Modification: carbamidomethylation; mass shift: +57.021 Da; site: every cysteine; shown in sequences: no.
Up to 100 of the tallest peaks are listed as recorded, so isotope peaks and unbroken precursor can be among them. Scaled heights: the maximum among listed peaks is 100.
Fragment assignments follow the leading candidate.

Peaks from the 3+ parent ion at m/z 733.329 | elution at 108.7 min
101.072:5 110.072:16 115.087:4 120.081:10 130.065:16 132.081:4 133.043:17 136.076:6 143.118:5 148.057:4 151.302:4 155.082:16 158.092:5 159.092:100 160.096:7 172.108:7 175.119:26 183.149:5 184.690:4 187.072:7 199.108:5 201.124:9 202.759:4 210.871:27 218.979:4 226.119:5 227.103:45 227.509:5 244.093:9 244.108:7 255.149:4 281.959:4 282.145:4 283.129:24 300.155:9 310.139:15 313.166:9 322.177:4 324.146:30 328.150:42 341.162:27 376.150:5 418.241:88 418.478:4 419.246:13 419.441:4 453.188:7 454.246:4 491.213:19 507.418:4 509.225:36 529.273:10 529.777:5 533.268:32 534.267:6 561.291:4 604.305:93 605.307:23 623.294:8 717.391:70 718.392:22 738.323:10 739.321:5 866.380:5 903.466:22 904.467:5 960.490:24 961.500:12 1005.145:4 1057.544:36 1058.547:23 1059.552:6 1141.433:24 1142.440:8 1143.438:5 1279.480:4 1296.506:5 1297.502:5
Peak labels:
immonium Q	101.072
immonium H	110.072
immonium C(cam)	133.043
internal PG	155.082
y1-NH3	158.092
immonium W	159.092
immonium W M+1	160.096
y3-H2O++	172.108
y1	175.119
internal EG	187.072
internal DQ	244.093
internal GW	244.108
internal EGL-H2O	282.145
internal EGL	300.155
b2	324.146
internal PGW	341.162
y4	418.241
y4 M+1	419.246
b3	453.188
internal PGWL	454.246
y10++	529.273
y10++ M+1	529.777
y5	533.268
y5 M+1	534.267
y6	604.305
y6 M+1	605.307
b5	623.294
y7	717.391
y7 M+1	718.392
b6	738.323
b6 M+1	739.321
b7	866.380
y8	903.466
y8 M+1	904.467
y9	960.490
y9 M+1	961.500
y10	1057.544
y10 M+1	1058.547
y10 M+2	1059.552
b9	1141.433
b9 M+1	1142.440
b9 M+2	1143.438
Peptide candidates: {"WHEGLDQCDPGWLADGSVR": "99%"}
Modified residues: only the fixed ones | Monoisotopic mass: 2196.9647 Da | Intensity explained: 70% | Observed mass: 2196.965 Da | Peptide ends: one end was not made by the enzyme

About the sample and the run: The origin of the sample is Homo sapiens. Sample details: material: brain microvessels; extract: tryptic peptides (FASP). The protease used was trypsin. Acquisition details: instrument Q Exactive HF, fragmentation HCD.